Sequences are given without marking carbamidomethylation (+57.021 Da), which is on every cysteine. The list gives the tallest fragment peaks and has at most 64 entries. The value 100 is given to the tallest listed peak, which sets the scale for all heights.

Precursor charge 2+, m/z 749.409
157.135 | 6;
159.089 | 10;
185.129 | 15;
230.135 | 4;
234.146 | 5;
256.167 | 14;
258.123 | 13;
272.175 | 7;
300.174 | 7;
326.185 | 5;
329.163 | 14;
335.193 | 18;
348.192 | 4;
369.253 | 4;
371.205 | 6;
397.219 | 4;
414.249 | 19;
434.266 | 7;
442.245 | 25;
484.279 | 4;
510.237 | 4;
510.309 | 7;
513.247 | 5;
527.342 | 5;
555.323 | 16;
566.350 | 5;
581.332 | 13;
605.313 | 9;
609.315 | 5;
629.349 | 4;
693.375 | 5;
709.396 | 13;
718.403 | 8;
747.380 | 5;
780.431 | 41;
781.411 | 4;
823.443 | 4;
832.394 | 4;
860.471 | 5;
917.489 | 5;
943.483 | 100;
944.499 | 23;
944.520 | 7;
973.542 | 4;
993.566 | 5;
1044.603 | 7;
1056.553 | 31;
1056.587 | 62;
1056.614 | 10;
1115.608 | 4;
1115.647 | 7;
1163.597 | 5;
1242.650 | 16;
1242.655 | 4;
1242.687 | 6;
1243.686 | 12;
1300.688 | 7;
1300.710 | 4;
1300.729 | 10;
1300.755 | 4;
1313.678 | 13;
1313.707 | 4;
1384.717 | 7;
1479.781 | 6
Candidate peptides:
1) LAAWLYAQFVTSK: confident
Modified residues: none; Monoisotopic mass: 1496.8028 Da; Intensity explained: 63%; Cleavages seen: 11 of 12; Order not shown by the fragments: S12-K13
Fragment matches:
- 157.14: a2
- 159.09: immonium W
- 185.13: b2
- 234.15: y2
- 256.17: b3
- 258.12: internal AW
- 329.16: internal AAW
- 335.19: y3
- 348.19: internal LYA
- 371.21: internal AWL
- 414.25: a4
- 434.27: y4
- 442.25: b4
- 510.24: internal YAQF
- 555.32: b5
- 581.33: y5
- 709.40: y6
- 718.40: b6
- 780.43: y7
- 917.49: b8
- 943.48: y8
- 1056.59: y9
- 1242.65: y10
- 1313.68: y11
- 1384.72: y12

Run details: In terms of species, the sample is from Pseudomonas syringae. Conditions of this sample: material: culture supernatant (secretome); medium: hrp-inducing minimal medium (HIM). Proteins were proteolysed with trypsin. Data acquired on TripleTOF 5600.